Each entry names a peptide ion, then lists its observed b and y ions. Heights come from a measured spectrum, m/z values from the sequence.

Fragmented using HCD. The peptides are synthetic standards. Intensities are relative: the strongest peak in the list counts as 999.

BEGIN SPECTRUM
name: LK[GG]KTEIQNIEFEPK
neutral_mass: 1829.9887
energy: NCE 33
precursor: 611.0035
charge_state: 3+
m/z	I	Annotation
244.166	999	y2
649.319	589	y5
876.446	350	y7
714.414	260	b5
520.277	250	y4
762.403	240	y6
827.499	190	b6
1004.505	120	y8
535.304	110	b8(2+)
859.460	110	y13(2+)
478.282	90	b7(2+)
955.557	90	b7
147.113	80	y1
356.229	70	b2
414.253	60	b6(2+)
738.391	60	y12(2+)
1069.600	60	b8
357.711	50	b5(2+)
373.208	50	y3
585.372	40	b4
591.846	40	b9(2+)
484.324	30	b3
656.367	30	b10(2+)
794.422	30	b12(2+)
1117.589	30	y9
1347.679	30	y11
381.705	10	y6(2+)
842.949	10	b13(2+)
END SPECTRUM

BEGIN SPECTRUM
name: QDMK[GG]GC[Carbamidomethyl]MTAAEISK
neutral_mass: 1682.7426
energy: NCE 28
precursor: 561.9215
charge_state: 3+
m/z	I	Annotation
719.393	999	y7
618.346	809	y6
547.309	539	y5
850.434	380	y8
234.145	160	y2
347.229	160	y3
476.271	140	y4
147.113	110	y1
244.093	90	b2
655.316	90	y11(2+)
720.836	90	y12(2+)
1067.486	90	y10
360.200	80	y7(2+)
834.323	80	b6
1010.465	60	y9
417.665	50	b6(2+)
425.721	50	y8(2+)
505.736	50	y9(2+)
375.133	40	b3
337.650	30	b5(2+)
483.186	30	b7(2+)
533.709	30	b8(2+)
END SPECTRUM

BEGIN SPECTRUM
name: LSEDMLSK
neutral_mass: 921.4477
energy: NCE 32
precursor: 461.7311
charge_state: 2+
m/z	I	Annotation
809.371	999	y7
201.123	879	b2
722.339	434	y6
147.113	423	y1
234.145	413	y2
593.296	239	y5
478.269	228	y4
347.229	206	y3
END SPECTRUM

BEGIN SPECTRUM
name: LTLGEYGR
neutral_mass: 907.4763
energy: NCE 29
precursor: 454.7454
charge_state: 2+
m/z	I	Annotation
694.352	999	y6
581.268	849	y5
795.400	330	y7
215.139	280	b2
395.204	160	y3
524.246	110	y4
175.119	40	y1
347.680	40	y6(2+)
232.140	20	y2
END SPECTRUM

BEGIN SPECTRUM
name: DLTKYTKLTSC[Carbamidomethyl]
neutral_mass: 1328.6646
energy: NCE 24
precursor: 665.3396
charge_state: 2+
m/z	I	Annotation
551.284	999	y9(2+)
872.418	999	y7
179.048	666	y1
266.081	666	y2
500.760	333	y8(2+)
607.826	333	y10(2+)
608.307	333	y5
709.355	333	y6
END SPECTRUM

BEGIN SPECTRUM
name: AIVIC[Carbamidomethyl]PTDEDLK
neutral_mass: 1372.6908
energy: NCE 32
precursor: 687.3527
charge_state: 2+
m/z	I	Annotation
817.394	999	y7
977.424	709	y8
185.128	619	b2
284.197	579	b3
1090.509	370	y9
1189.577	190	y10
489.216	150	y8(2+)
504.266	110	y4
260.197	100	y2
147.113	70	y1
619.293	70	y5
720.341	70	y6
397.281	60	b4
375.224	50	y3
409.201	40	y7(2+)
END SPECTRUM

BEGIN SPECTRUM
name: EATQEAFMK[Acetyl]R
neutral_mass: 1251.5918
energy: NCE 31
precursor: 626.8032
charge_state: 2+
m/z	I	Annotation
694.370	999	y5
823.413	999	y6
623.333	659	y4
476.265	380	y3
951.472	310	y7
1052.519	210	y8
175.119	170	y1
345.224	170	y2
201.087	140	b2
302.135	50	b3
430.193	50	b4
559.236	30	b5
1123.556	20	y9
END SPECTRUM

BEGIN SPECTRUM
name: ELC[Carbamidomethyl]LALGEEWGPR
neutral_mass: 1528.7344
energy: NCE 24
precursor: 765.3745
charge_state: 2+
m/z	I	Annotation
830.379	999	y7
943.463	609	y8
1014.500	539	y9
403.165	270	b3
644.315	260	y5
587.286	250	b5
1127.584	210	y10
329.193	140	y3
773.358	140	y6
700.370	120	b6
515.273	90	y4
516.249	90	b4
1287.615	90	y11
272.172	60	y2
243.134	50	b2
757.391	20	b7
886.434	10	b8
1201.556	10	b10
END SPECTRUM

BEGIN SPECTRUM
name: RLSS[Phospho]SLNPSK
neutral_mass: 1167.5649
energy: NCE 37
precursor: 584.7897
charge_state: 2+
m/z	I	Annotation
331.198	999	y3
838.382	420	b7
234.145	410	y2
147.113	390	y1
724.339	120	b6
270.192	100	b2
445.241	100	y4
357.224	60	b3
645.357	40	y6
611.255	30	b5
END SPECTRUM

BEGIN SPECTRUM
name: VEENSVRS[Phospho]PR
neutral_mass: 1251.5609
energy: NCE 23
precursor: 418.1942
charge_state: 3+
m/z	I	Annotation
577.253	999	y9(2+)
512.732	759	y8(2+)
229.118	609	b2
448.211	120	y7(2+)
559.236	60	b5
391.189	50	y6(2+)
175.119	40	y1
272.172	40	y2
358.161	20	b3
END SPECTRUM

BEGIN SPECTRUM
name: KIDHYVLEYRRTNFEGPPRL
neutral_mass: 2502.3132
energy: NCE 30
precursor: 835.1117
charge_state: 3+
m/z	I	Annotation
539.330	999	y5
753.402	999	y12(2+)
983.003	999	b15(2+)
357.213	500	b3
END SPECTRUM

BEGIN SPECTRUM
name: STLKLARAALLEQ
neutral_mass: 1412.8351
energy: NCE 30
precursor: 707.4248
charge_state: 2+
m/z	I	Annotation
147.076	999	y1
634.390	360	b12(2+)
984.584	330	y9
871.500	260	y8
1025.647	240	b10
1138.731	240	b11
276.119	200	y2
1267.773	200	b12
513.327	190	b10(2+)
569.869	180	b11(2+)
1112.679	130	y10
543.350	120	b5
912.562	120	b9
389.203	110	y3
556.843	100	y10(2+)
189.087	80	b2
800.462	70	y7
456.785	60	b9(2+)
502.287	50	y4
613.385	50	y11(2+)
430.266	40	b4
614.387	40	b6
END SPECTRUM